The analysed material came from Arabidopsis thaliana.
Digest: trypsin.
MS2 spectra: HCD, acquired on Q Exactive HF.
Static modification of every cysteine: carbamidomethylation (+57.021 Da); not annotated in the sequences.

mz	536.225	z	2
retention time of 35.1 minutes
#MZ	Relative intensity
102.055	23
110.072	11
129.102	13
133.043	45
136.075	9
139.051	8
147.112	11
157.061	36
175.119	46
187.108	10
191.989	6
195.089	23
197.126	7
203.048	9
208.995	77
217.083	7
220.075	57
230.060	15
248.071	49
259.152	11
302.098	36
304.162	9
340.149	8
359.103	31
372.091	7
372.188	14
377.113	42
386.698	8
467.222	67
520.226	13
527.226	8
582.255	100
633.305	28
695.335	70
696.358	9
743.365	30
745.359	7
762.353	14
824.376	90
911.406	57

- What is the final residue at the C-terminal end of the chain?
  Arginine [R].

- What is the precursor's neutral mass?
  1070.435 Da; that is (m/z − 1.00728) times 2.

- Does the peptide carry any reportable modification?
  No, none.

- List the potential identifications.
  CSEIDYER
Confidence in the match: 99%
Next best: n/a

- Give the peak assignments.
  y1 at 175.12; y2 at 304.16; y3 at 467.22; y4 at 582.26; y5 at 695.34; y6 at 824.38; y7 at 911.41; b2 at 248.07; b3 at 377.11; b2-H2O at 230.06; b3-H2O at 359.10; a1 at 133.04; a2 at 220.08; parent-H2O++ at 527.23; int SE at 217.08; immonium E at 102.06; immonium Y at 136.08

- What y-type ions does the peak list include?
  y1, y2, y3, y4, y5, y6 and y7.